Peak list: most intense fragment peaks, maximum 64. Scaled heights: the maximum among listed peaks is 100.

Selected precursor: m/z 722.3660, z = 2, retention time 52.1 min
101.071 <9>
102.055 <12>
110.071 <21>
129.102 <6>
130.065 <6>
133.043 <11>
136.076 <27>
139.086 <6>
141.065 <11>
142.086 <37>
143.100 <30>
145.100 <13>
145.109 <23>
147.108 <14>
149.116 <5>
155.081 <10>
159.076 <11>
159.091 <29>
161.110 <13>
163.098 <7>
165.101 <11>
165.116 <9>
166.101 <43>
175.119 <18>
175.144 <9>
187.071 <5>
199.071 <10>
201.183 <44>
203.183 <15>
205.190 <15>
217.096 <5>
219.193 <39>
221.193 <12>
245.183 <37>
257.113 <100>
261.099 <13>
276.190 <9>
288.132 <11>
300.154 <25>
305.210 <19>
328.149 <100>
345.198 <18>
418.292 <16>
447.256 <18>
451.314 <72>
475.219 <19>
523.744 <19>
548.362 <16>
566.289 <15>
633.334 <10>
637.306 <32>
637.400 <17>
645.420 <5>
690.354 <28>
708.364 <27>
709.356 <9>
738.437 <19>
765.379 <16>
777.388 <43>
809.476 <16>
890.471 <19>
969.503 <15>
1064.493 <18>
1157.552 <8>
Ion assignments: 133.043 is Imm-C(cam); 142.086 is b1; 159.091 is Imm-W; 257.113 is b2; 300.154 is a3; 305.210 is whole tag; 328.149 is b3; 451.314 is y1; 475.219 is b4; 637.400 is y2; 738.437 is y3; 809.476 is y4; 969.503 is y5
Possible identities:
  [Acetyl]-VDAFC[Carbamidomethyl]ATWK[iTRAQ8plex] | 0.99
Modified residues: acetylation on the N-terminus, carbamidomethylation on C5 and an iTRAQ 8-plex tag on K9; Molecular formula: C59[13C]7H98N15[15N]O18S; Monoisotopic mass: 1442.7171 Da; Precursor mass error: +0.2 ppm; Matched intensity: 36%; Bond coverage: 8 of 8; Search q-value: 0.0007; Residues the ladder does not order: none

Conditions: Protease: trypsin. The experiment used Q Exactive as its mass spectrometer.